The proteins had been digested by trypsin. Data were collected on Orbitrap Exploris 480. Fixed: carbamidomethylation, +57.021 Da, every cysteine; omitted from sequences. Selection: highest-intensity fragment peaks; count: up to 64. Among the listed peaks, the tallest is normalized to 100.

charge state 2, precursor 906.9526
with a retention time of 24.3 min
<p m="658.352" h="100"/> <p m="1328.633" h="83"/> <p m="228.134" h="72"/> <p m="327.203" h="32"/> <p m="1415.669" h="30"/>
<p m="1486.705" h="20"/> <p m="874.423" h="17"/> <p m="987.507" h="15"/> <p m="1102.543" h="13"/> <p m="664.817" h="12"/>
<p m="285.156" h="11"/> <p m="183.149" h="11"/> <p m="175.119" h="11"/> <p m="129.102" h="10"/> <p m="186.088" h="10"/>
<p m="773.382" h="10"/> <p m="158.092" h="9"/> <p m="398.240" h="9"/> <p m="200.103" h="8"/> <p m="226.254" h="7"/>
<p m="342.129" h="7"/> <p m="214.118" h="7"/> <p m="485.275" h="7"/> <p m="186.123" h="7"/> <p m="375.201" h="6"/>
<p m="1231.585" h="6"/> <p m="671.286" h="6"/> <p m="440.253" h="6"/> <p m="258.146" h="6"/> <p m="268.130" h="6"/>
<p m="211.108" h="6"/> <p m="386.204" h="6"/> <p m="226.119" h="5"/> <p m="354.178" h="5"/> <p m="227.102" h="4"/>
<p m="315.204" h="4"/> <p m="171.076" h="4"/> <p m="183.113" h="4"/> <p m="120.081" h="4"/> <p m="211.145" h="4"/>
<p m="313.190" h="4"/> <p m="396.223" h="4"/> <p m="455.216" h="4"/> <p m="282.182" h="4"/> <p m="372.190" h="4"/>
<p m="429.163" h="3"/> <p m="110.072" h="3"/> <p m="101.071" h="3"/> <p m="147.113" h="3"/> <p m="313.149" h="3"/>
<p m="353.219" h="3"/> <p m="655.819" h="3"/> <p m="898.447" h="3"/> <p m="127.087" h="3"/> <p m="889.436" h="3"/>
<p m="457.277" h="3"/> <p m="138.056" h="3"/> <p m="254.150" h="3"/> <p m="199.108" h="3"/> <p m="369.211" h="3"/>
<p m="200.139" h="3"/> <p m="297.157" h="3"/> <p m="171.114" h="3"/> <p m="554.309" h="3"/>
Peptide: LNVASPEDLTDPSVAER
Conf.: 0.99
Not ruled out: none close
PTMs: none | Chemical formula: C76H125N21O30 | Error: +0.3 ppm | Bond coverage: 12 of 16 | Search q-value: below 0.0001 | Neutral mass: 1811.891 Da
Peaks accounted for:
175.119: y1
375.201: y3
658.352: y6
773.382: y7
874.423: y8
987.507: y9
1102.543: y10
1231.585: y11
1328.633: y12
664.817: y12++
1415.669: y13
1486.705: y14
228.134: b2
327.203: b3
398.240: b4
485.275: b5
158.092: y1-NH3
655.819: y12-H2O++
211.108: b2-NH3
200.139: a2
457.277: a5
898.447: prec-NH3++
171.114: internal VA
186.123: internal NV-CO
199.108: internal PE-CO
214.118: internal NV
227.102: internal PE
258.146: internal VAS
285.156: internal NVA
342.129: internal PED
372.190: internal NVAS
429.163: internal SPED
455.216: internal PEDL
671.286: internal PEDLTD